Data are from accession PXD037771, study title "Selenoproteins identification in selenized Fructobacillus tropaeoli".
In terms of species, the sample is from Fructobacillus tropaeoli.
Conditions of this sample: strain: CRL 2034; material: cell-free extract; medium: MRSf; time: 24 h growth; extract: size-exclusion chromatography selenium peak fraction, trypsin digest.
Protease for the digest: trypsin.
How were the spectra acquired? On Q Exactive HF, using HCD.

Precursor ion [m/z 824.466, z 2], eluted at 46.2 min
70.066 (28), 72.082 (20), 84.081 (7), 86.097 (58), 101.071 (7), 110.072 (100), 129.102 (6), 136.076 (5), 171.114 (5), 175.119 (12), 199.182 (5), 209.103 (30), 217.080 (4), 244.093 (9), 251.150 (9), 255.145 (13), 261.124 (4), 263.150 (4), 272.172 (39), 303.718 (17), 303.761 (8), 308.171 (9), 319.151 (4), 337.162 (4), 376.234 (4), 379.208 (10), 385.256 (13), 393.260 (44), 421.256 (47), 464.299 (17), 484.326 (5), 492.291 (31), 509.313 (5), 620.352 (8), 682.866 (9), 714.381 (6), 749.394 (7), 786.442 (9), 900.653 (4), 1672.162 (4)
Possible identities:
1) LGLHAQEISSQVLPR: confident
PTMs: none; Formula: C72H122N22O22; Bond coverage: 11 of 14; Measured neutral mass: 1646.917 Da; Stretches of unproven order: L1-G2, S9-Q11
Matched peaks:
| m/z | ion |
|---|---|
| 110.072 | Imm-H |
| 86.097 | Imm-L/I |
| 421.256 | b4 |
| 393.260 | a4 |
| 272.172 | y2 |
| 492.291 | b5 |
| 209.103 | internal HA |
| 70.066 | Imm-P |
| 72.082 | Imm-V |
| 464.299 | a5 |
| 385.256 | y3 |
| 255.145 | y2-17 |
| 175.119 | y1 |
| 379.208 | internal GLHA |
| 308.171 | internal GLH |
| 682.866 | y12^2 |
| 786.442 | y7 |
| 251.150 | internal LH |
| 620.352 | b6 |
| 749.394 | b7 |
| 101.071 | Imm-Q |
| 484.326 | y4 |
| 171.114 | b2 |
| 337.162 | internal HAQ |